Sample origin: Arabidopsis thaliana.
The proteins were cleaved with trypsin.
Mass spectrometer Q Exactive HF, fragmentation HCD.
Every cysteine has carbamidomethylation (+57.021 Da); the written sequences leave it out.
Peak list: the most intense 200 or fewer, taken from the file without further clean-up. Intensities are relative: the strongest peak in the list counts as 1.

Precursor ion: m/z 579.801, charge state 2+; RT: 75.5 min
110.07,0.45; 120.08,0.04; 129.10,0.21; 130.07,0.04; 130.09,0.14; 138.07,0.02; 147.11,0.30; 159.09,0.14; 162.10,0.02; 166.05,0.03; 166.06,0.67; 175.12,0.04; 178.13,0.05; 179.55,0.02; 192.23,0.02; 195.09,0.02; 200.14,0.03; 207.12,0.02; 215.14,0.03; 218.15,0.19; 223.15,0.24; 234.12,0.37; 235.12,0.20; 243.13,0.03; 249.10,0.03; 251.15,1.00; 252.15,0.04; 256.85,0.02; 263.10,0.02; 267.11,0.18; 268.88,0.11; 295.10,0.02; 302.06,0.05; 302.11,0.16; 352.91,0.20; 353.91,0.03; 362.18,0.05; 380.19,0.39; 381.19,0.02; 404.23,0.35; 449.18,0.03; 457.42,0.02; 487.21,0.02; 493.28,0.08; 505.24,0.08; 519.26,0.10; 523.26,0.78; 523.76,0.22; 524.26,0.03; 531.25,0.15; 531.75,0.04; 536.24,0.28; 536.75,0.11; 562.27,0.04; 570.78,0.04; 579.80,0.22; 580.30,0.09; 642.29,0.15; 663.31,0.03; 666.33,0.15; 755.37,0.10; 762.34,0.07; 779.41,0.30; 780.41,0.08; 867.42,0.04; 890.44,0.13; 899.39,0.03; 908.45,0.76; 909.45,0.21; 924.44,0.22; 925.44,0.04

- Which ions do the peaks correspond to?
  110.07 imm(H), 120.08 imm(F), 129.10 y1-H2O, 130.09 y1-NH3, 147.11 y1, 159.09 imm(W), 200.14 y2-H2O, 215.14 EI-CO internal, 218.15 y2, 223.15 a2, 243.13 EI internal, 249.10 HE-H2O internal, 251.15 b2, 252.15 b2 M+1, 263.10 FD internal, 267.11 HE internal, 362.18 b3-H2O, 380.19 b3, 381.19 b3 M+1, 404.23 y3, 493.28 b4, 519.26 y4, 523.26 y8(2+), 523.76 y8(2+) M+1, 524.26 y8(2+) M+2, 562.27 IFDW internal, 579.80 prec(2+), 580.30 prec(2+) M+1, 666.33 y5, 755.37 b6, 779.41 y6, 780.41 y6 M+1, 890.44 y7-H2O, 908.45 y7, 909.45 y7 M+1

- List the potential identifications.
  IHEIFDWAK
Estimated probability: 0.99

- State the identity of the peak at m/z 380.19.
  That's b3 at m/z 380.19, in other words the first 3 residues (IHE), charge 1+.